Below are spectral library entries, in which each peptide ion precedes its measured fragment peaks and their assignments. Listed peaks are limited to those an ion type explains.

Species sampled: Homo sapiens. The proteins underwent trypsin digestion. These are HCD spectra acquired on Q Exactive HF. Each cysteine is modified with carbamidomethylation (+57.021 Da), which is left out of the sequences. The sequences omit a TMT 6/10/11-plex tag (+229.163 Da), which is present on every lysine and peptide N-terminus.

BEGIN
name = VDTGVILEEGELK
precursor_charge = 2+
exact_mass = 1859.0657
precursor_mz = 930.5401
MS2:
'187.071','365' "internal-EG"
'230.170','10000' "tag ion"
'243.134','599' "internal-LE"
'301.244','1751' "a1"
'316.114','263' "internal-EEG"
'329.238','1448' "b1"
'376.275','3857' "y1"
'444.265','4089' "b2"
'489.360','2244' "y2"
'517.319','288' "a3"
'545.314','718' "b3"
'600.391','355' "y3-18"
'602.335','2593' "b4"
'618.403','396' "y3"
'673.409','2502' "a5"
'675.424','1777' "y4"
'701.402','3491' "b5"
'786.455','347' "y5-18"
'786.492','395' "a6"
'804.466','859' "y5"
'814.487','2931' "b6"
'915.501','411' "y6-18"
'921.535','605' "prec-18^2"
'927.573','1021' "b7"
'933.512','1032' "y6"
'1046.595','1305' "y7"
'1056.618','794' "b8"
'1159.678','804' "y8"
'1185.654','699' "b9"
'1371.718','584' "b11"
'1416.813','499' "y11"
'1484.813','320' "b12"
'1531.845','283' "y12"
END
P(correct): 0.99

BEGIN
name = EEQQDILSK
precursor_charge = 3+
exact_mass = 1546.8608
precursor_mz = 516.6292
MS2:
'173.128','185' "internal-LS-28"
'183.113','159' "internal-LS-18"
'201.123','809' "internal-LS"
'230.170','4163' "tag ion"
'244.093','797' "internal-QD"
'331.218','870' "a1"
'359.213','2661' "b1"
'359.249','127' "y1-17"
'376.276','3994' "y1"
'445.297','294' "y2-18"
'460.260','1174' "a2"
'463.307','10000' "y2"
'470.245','304' "b2-18"
'488.255','4646' "b2"
'558.381','542' "y3-18"
'576.392','5884' "y3"
'588.319','815' "a3"
'598.304','525' "b3-18"
'616.314','4077' "b3"
'689.476','639' "y4"
'716.378','519' "a4"
'727.347','279' "b4-17"
'744.372','797' "b4"
'804.503','245' "y5"
'841.389','170' "b5-18"
'842.373','928' "b5-17"
'859.399','8877' "b5"
'972.484','287' "b6"
END
P(correct): 0.99